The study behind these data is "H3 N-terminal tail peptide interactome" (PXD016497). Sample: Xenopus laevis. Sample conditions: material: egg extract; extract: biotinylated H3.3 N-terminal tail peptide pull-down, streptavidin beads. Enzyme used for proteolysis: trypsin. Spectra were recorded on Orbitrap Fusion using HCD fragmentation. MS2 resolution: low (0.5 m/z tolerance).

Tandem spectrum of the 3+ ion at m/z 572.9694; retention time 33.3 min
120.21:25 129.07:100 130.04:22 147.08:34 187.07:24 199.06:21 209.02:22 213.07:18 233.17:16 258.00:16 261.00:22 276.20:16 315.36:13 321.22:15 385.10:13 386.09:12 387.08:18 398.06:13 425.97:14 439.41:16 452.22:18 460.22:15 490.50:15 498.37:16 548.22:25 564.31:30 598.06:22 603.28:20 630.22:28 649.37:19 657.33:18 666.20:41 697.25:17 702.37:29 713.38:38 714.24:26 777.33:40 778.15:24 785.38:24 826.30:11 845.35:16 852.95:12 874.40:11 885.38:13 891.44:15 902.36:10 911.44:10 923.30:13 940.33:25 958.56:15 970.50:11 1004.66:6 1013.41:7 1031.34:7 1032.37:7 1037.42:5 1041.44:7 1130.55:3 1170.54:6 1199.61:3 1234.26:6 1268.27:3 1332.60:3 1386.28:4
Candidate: KADAPDDLNFLNQKK
Match confidence: 0.99
Close rivals: none
PTMs: none; Theoretical neutral mass: 1715.8842 Da; Precursor error: +1.2 ppm; Share of listed intensity explained: 38%; Bonds covered: 8 of 14; Protein match: Eukaryotic translation initiation factor 2 subunit 2 (eif2s2.S, Q3KQE0); Residues: 65-79; Observed mass: 1715.886 Da; Order not shown by the fragments: K1-D3, P5-D6, L11-K14
Peak identities:
120.21 25 immonium F
129.07 100 y1-H2O
130.04 22 ?
147.08 34 y1
187.07 24 ?
199.06 21 ?
209.02 22 ?
213.07 18 ?
233.17 16 ?
258.00 16 y2-NH3
261.00 22 ?
276.20 16 ?
315.36 13 ?
321.22 15 ?
385.10 13 y3-H2O
386.09 12 ?
387.08 18 ?
398.06 13 ?
425.97 14 ?
439.41 16 ?
452.22 18 ?
460.22 15 ?
490.50 15 ?
498.37 16 ?
548.22 25 ?
564.31 30 ?
598.06 22 b6
603.28 20 ?
630.22 28 y5
649.37 19 ?
657.33 18 ?
666.20 41 y11++
697.25 17 ?
702.37 29 y12++
713.38 38 ?
714.24 26 ?
777.33 40 y6
778.15 24 y6 isotope
785.38 24 ?
826.30 11 b8
845.35 16 ?
852.95 12 ?
874.40 11 y7-NH3
885.38 13 ?
891.44 15 y7
902.36 10 ?
911.44 10 ?
923.30 13 ?
940.33 25 b9
958.56 15 ?
970.50 11 ?
1004.66 6 y8
1013.41 7 ?
1031.34 7 ?
1032.37 7 ?
1037.42 5 ?
1041.44 7 ?
1130.55 3 ?
1170.54 6 ?
1199.61 3 ?
1234.26 6 ?
1268.27 3 ?
1332.60 3 ?
1386.28 4 ?